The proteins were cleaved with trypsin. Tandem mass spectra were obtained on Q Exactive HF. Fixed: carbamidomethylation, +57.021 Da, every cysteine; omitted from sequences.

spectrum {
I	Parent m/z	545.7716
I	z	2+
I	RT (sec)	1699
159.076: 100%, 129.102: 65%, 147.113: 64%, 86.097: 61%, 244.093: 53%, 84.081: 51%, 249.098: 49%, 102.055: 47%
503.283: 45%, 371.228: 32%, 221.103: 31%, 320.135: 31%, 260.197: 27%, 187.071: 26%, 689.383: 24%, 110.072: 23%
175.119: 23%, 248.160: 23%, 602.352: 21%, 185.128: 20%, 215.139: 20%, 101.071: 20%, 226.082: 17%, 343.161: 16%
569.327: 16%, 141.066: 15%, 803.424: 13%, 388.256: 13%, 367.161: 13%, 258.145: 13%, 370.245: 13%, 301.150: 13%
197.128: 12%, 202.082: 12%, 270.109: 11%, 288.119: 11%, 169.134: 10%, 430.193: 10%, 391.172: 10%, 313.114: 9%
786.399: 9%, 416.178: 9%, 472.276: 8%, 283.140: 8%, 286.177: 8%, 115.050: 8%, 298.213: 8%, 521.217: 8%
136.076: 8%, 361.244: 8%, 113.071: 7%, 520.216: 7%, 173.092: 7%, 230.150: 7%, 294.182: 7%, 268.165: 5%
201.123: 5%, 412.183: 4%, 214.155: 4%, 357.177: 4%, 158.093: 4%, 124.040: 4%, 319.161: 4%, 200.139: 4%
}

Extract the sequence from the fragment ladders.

In neutral form, the 2+ precursor at m/z 545.7716 has a mass of 1089.529 Da.

The y ions, taken from the C-terminus, build up from water plus a proton (19.018):
y1 147.113: +128.095 = K
y2 260.197: +113.084 = L/I
y3 388.256: +128.059 = Q
y4 503.283: +115.027 = D
y5 602.352: +99.069 = V
y6 689.383: +87.031 = S
y7 803.424: +114.041 = N
End of the y ladder to MH+: 287.11 = a mass that would fit T + W

The b ions, taken from the N-terminus, build up from a proton (1.007):
b2 159.076: +158.069 = a mass that would fit A + S, or G + T
b3 288.119: +129.043 = E

Combined: <158.069>ENSVDQLK. These steps give only the mass of each gap. L stands for leucine or isoleucine, which have the same mass.

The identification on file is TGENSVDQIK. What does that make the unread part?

158.069: TG, 158.069 by calculation
Whole peptide: calculated 1089.530 Da, measured 1089.529.

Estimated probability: 99%
Ion assignments:
84.081  imm(K-NH3)
86.097  imm(L/I)
101.071  imm(Q)
102.055  imm(E)
129.102  y1-H2O
141.066  b2-H2O
147.113  y1
159.076  b2
260.197  y2
270.109  b3-H2O
283.140  NSV-H2O internal
288.119  b3
301.150  NSV internal
343.161  VDQ internal
357.177  DQI internal
370.245  y3-H2O
371.228  y3-NH3
388.256  y3
416.178  NSVD internal
430.193  ENSV internal
503.283  y4
602.352  y5
689.383  y6
786.399  y7-NH3
803.424  y7